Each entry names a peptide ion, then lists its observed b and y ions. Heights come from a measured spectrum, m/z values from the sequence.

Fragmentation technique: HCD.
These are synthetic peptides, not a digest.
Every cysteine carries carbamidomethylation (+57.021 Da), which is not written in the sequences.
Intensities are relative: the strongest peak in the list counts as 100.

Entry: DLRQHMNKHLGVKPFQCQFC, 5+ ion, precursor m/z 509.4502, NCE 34
179.048(100%) y1;
229.118(2%) b2;
261.131(1%) b6^3;
325.672(2%) b5^2;
326.117(5%) y2;
385.219(1%) b3;
387.530(1%) b9^3;
425.224(4%) b10^3;
448.214(2%) b7^2;
477.254(4%) b12^3;
512.261(7%) b8^2;
513.278(1%) b4;
552.303(2%) b14^3;
580.791(3%) b9^2;
601.326(3%) b15^3;
637.333(5%) b10^2;
644.012(6%) b16^3;
650.337(4%) b5;
665.844(2%) b11^2;
697.356(4%) b17^3;
715.378(8%) b12^2;
740.042(1%) b18^3;
779.425(3%) b13^2;
781.377(1%) b6;
1023.515(2%) b8

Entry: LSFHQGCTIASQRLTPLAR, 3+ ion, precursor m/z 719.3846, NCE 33
175.119(14%) y1;
201.123(7%) b2;
456.293(4%) y4;
485.251(12%) b4;
521.312(2%) y9^2;
556.830(4%) y10^2;
557.341(3%) y5;
663.896(6%) y12^2;
670.425(2%) y6;
743.912(9%) y13^2;
772.422(97%) y14^2;
836.452(100%) y15^2;
904.981(30%) y16^2;
955.999(1%) b17^2;
978.515(7%) y17^2;
1022.031(1%) y18^2

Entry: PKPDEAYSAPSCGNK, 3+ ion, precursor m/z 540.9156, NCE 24
147.113(8%) y1;
226.155(9%) b2;
319.661(4%) b6^2;
331.650(60%) y6^2;
367.169(11%) y7^2;
401.193(10%) b7^2;
444.709(7%) b8^2;
480.227(10%) b9^2;
565.240(7%) y5;
638.314(14%) b6;
662.293(100%) y6;
698.296(8%) y13^2;
733.330(14%) y7;
801.378(10%) b7;
820.362(29%) y8;
888.410(12%) b8;
959.447(16%) b9

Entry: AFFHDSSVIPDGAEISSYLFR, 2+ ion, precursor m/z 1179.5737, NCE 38
175.119(30%) y1;
219.113(15%) b2;
503.240(18%) b4;
618.267(42%) b5;
705.299(16%) b6;
772.399(8%) y6;
792.331(20%) b7;
885.483(18%) y7;
891.400(12%) b8;
1004.484(11%) b9;
1142.584(93%) y10;
1257.611(8%) y11;
1354.664(100%) y12;
1467.748(13%) y13;
1566.816(12%) y14;
1740.880(15%) y16

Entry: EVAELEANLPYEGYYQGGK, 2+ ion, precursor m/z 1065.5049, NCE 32
147.113(2%) y1;
204.134(3%) y2;
229.118(11%) b2;
261.156(18%) y3;
300.155(14%) b3;
389.214(15%) y4;
429.198(20%) b4;
542.282(10%) b5;
552.278(28%) y5;
581.264(2%) y10^2;
671.325(8%) b6;
715.341(8%) y6;
742.362(6%) b7;
772.362(27%) y7;
856.405(5%) b8;
901.405(19%) y8;
969.489(9%) b9;
1064.468(6%) y9;
1066.542(4%) b10;
1161.521(100%) y10;
1274.605(15%) y11;
1388.648(11%) y12;
1459.685(12%) y13;
1588.728(6%) y14;
1701.812(2%) y15

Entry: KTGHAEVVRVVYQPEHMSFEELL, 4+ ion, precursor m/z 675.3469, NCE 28
132.102(25%) y1;
230.150(2%) b2;
245.186(15%) y2;
424.230(2%) b4;
489.778(2%) b9^2;
495.267(1%) b5;
588.846(2%) b11^2;
610.992(7%) b16^3;
654.672(7%) b17^3;
670.378(7%) b12^2;
683.683(16%) b18^3;
723.378(6%) b7;
732.705(8%) b19^3;
734.407(7%) b13^2;
775.720(53%) b20^3;
818.734(100%) b21^3;
847.455(9%) b15^2;
856.429(11%) b22^3;
857.428(5%) y22^3;
915.984(5%) b16^2;
981.504(2%) b17^2;
1227.597(2%) b21^2